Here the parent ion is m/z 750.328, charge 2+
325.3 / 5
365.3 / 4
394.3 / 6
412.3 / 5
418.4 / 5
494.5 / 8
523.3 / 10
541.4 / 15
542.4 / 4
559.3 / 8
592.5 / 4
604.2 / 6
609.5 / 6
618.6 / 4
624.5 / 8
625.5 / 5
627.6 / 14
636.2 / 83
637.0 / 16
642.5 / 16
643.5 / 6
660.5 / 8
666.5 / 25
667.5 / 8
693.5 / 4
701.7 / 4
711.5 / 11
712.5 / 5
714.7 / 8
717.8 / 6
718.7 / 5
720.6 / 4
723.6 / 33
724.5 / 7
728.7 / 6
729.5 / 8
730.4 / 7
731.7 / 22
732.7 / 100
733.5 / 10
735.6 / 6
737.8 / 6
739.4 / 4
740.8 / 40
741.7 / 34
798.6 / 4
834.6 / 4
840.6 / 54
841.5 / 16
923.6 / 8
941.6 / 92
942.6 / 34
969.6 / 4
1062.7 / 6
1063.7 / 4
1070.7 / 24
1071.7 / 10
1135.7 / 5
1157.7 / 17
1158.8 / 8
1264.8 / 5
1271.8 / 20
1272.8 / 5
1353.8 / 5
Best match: EVNSETSSGDEFAK
Chance of being right: 99%
Mods: none
Formula: C61H94N16O28
Calculated monoisotopic mass: 1498.6423 Da
Explained intensity: 55%
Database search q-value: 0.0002
Species: Selaginella moellendorffii
Neutral mass: 1498.641 Da
Order not fixed by the main ion series: E1-V2, F12-K14
Fragment annotation:
941.6 → y9
636.2 → y12++
840.6 → y8
942.6 → y9 13C
666.5 → y6
1070.7 → y10
1271.8 → y12
1157.7 → y11
642.5 → b6-H2O
841.5 → y8 13C
541.4 → b5-H2O
627.6 → y12-H2O++
1071.7 → y10 13C
729.5 → b7-H2O
559.3 → b5
1158.8 → y11 13C
660.5 → b6
667.5 → y6 13C
923.6 → y9-H2O
494.5 → y4
609.5 → y5
735.6 → y7-H2O
1272.8 → y12 13C
412.3 → b4-H2O
1135.7 → b11
325.3 → b3-H2O
834.6 → b8
365.3 → y3

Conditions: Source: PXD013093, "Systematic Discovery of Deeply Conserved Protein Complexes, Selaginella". This sample is of Selaginella moellendorffii origin. Recorded for this sample: run type: fraction series; material: green tissue; extract: native protein extract, size exclusion chromatography; fraction: SEC fraction 23. Proteins were subjected to digestion with trypsin. The instrument was Orbitrap Fusion Lumos. The fragment scans are low resolution (about ±0.5 m/z).